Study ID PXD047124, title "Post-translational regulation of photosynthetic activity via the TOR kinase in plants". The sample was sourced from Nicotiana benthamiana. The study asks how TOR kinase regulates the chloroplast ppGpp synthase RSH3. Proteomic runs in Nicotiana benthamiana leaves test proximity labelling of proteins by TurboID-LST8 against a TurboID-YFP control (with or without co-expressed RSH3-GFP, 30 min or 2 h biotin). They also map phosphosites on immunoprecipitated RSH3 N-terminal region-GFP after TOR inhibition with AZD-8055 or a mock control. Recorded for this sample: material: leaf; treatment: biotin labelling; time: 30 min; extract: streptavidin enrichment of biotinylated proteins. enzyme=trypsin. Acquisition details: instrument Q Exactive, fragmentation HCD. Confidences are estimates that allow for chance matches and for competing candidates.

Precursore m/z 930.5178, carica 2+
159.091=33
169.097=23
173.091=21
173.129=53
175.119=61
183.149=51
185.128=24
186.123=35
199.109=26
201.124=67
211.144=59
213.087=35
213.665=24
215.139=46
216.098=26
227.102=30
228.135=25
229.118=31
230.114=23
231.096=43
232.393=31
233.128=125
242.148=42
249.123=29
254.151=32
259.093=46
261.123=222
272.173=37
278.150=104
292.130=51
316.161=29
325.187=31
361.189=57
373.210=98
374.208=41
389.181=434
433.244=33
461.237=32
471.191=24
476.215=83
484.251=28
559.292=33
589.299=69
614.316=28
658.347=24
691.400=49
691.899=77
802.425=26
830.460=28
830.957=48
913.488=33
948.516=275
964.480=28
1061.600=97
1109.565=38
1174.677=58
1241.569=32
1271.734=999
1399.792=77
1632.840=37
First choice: LSPYQPILPFEVLSTR (0.90)
PTMs: none
Monoisotopic mass: 1859.0193 Da
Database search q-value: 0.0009
Observed mass: 1859.021 Da
Order taken from the database: L1-S2, P3-Y4, P9-T15
Annotation:
  173.129 a2
  175.119 y1
  183.149 internal-PI-CO
  201.124 b2
  211.144 internal-PI
  229.118 internal-EV
  233.128 internal-PY-CO
  261.123 internal-PY
  292.130 internal-YQ
  389.181 internal-PYQ
  433.244 a4
  461.237 b4
  476.215 internal-SPYQ
  589.299 b5
  691.400 y12-H2O++
  691.899 y12-H2O++ M+1
  830.460 y14++
  830.957 y14++ M+1
  948.516 y8
  1061.600 y9
  1174.677 y10
  1271.734 y11
  1399.792 y12